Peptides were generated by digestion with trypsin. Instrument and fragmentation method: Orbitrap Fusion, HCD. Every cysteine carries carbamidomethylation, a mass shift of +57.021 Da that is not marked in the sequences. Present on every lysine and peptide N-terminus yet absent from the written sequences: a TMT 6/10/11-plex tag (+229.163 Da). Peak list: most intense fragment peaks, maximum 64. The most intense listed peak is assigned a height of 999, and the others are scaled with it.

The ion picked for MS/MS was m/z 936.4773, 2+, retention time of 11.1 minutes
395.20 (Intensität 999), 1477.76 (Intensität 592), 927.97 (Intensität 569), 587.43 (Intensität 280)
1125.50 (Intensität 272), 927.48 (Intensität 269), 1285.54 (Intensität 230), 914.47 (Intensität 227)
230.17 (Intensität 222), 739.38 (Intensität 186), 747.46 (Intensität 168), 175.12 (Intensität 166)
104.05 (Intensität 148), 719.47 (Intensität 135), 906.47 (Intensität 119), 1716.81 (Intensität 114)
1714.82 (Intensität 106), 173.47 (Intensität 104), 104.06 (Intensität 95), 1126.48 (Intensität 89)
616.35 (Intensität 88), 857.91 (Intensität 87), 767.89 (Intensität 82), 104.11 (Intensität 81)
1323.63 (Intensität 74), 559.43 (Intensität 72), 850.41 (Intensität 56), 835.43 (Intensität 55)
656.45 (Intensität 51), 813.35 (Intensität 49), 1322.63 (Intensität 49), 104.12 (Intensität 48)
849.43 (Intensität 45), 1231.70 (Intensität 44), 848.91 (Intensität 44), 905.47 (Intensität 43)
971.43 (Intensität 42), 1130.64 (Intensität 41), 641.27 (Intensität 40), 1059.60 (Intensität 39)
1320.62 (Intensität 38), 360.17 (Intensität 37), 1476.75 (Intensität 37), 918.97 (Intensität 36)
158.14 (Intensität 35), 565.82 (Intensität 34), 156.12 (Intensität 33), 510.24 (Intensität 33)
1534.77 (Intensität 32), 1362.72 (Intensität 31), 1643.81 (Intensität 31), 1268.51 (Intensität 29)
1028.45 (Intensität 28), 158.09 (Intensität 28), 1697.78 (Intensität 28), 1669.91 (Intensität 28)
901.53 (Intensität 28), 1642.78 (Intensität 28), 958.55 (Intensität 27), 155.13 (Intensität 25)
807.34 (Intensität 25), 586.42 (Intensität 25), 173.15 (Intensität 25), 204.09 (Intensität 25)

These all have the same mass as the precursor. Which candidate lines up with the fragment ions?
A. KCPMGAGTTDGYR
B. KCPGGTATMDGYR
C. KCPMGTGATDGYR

The answer is B. The b and y ions that match come to 14 for A, 24 for B and 14 for C.

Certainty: 0.99
Assignments: 395.20 is y3; 1477.76 is b10; 927.97 is p-NH3++; 587.43 is b1; 1125.50 is y11; 927.48 is p-H2O++; 1285.54 is y12; 230.17 is tag ion; 739.38 is b10++; 747.46 is b2; 175.12 is y1; 104.05 is imm(M); 719.47 is a2; 616.35 is b8++; 767.89 is b11++; 559.43 is a1; 813.35 is y7; 849.43 is b12++; 1231.70 is b8; 971.43 is y9; 1130.64 is b7; 641.27 is y5; 1059.60 is b6; 565.82 is b7++; 510.24 is y4; 1534.77 is b11; 1362.72 is b9; 1268.51 is y12-NH3; 1028.45 is y10; 158.09 is y1-NH3; 901.53 is b4; 958.55 is b5